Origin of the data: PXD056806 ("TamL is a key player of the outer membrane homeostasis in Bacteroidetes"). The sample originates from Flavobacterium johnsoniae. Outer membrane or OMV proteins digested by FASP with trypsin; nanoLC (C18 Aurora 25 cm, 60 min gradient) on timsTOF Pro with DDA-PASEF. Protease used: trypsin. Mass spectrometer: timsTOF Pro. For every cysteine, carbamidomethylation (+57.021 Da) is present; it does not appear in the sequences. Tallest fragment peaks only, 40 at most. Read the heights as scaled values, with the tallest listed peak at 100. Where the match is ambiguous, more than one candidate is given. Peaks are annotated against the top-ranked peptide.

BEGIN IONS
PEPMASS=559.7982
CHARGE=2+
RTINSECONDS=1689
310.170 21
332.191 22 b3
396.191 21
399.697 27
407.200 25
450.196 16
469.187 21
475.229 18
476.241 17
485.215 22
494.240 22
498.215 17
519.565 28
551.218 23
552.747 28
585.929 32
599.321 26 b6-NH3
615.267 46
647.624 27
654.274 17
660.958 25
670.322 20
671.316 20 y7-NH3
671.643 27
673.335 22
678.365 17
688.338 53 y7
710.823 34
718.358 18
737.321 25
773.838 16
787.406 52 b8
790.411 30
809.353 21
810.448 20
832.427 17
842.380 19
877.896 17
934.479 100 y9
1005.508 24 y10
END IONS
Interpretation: IAFVGQNGQGK (99%)
Modified residues: none; Chemical formula: C49H79N15O15; Share of listed intensity explained: 28%; Measured neutral mass: 1117.582 Da; Stretches of unproven order: G5-G8, Q9-K11